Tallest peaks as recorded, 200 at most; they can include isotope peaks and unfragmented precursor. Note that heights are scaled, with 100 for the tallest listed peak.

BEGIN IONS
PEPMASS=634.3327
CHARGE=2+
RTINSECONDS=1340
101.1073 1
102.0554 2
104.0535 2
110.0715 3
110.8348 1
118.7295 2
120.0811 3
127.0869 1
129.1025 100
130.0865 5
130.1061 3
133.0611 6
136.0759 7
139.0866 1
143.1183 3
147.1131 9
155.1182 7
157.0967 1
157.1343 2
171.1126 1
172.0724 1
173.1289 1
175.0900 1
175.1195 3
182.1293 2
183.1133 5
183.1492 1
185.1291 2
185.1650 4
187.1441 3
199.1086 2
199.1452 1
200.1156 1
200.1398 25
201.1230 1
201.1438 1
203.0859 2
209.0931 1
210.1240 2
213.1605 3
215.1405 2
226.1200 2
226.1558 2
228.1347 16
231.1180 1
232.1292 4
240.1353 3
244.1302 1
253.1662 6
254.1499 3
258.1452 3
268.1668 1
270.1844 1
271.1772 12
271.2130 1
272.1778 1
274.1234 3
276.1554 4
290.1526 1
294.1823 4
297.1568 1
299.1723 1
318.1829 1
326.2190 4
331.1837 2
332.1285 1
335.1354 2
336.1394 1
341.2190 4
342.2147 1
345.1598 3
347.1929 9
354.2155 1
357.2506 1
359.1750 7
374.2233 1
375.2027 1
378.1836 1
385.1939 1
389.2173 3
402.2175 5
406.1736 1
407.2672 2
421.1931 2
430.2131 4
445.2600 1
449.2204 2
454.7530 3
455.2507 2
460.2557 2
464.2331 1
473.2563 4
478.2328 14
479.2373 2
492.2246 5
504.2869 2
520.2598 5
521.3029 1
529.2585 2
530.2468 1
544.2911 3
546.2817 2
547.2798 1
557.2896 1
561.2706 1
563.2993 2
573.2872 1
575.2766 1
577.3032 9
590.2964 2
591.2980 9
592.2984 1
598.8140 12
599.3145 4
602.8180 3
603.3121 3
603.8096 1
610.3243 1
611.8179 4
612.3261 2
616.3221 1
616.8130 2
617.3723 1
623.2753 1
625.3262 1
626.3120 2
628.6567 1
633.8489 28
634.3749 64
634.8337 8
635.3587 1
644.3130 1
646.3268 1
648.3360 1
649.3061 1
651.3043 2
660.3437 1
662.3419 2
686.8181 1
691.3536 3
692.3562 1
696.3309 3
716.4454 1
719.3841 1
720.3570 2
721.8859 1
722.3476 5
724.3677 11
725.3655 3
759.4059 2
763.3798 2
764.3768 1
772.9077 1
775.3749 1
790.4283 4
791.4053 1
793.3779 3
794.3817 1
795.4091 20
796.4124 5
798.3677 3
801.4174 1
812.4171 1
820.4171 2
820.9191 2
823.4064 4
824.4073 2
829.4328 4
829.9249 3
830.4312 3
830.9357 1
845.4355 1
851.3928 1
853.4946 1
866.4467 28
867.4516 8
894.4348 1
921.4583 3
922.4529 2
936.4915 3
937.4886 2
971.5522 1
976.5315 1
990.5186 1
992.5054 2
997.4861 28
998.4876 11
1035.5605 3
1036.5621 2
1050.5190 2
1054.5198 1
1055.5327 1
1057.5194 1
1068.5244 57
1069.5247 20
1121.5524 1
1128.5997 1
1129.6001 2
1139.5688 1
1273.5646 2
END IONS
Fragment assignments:
y1: 147.1131
y2: 276.1554
y3: 347.1929
y4: 478.2328
y5: 577.3032
y6: 724.3677
y7: 795.4091
y8: 866.4467
y9: 997.4861
y10: 1068.5244
y11^2+: 598.8140
b2: 200.1398
b3: 271.1772
b4: 402.2175
b5: 473.2563
b6: 544.2911
b7: 691.3536
b8: 790.4283
b10: 992.5054
b11: 1121.5524
y1-H2O: 129.1025
y1-NH3: 130.0865
y2-H2O: 258.1452
y10-H2O: 1050.5190
y11-NH3^2+: 590.2964
b2-H2O: 182.1293
b2-NH3: 183.1133
b3-H2O: 253.1662
b3-NH3: 254.1499
b4-NH3: 385.1939
a4: 374.2233
a5: 445.2600
p-H2O^2+: 625.3262
int(AM-CO): 175.0900
int(AM): 203.0859
int(VM): 231.1180
int(AMA): 274.1234
int(AAF): 290.1526
int(AFV): 318.1829
int(MAE): 332.1285
int(AMAA): 345.1598
int(FVM): 378.1836
int(AAFV): 389.2173
int(MAAF): 421.1931
int(AFVM): 449.2204
imm. K: 101.1073
imm. E: 102.0554
imm. M: 104.0535
imm. F: 120.0811
y1-H2O isotope: 130.1061
b2 isotope: 201.1438
b3 isotope: 272.1778
y4 isotope: 479.2373
y11^2+ isotope: 599.3145
b7 isotope: 692.3562
y6 isotope: 725.3655
y7 isotope: 796.4124
y8 isotope: 867.4516
y9 isotope: 998.4876
y10 isotope: 1069.5247
Candidates, best first:
1. AKAMAAFVMAEK: firm
Modified residues: none
Formula: C56H94N14O15S2
Calculated mass: 1266.6465 Da
Share of listed intensity explained: 55%
Bonds covered: 11 of 11
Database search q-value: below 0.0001
Protein: F420-dependent methylenetetrahydromethanopterin dehydrogenase (mtd, Q6M099)
Organism: Methanococcus maripaludis
Order not shown by the fragments: none

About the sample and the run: Species in the dataset: Nitratidesulfovibrio vulgaris str. Hildenborough and Methanococcus maripaludis S2. Conditions of this sample: treatment: monoculture; material: whole cells; medium: CCMA medium, anaerobic, 37 °C; time: stationary phase. For digestion, trypsin was used. Instrument and fragmentation method: Orbitrap Exploris 480, HCD.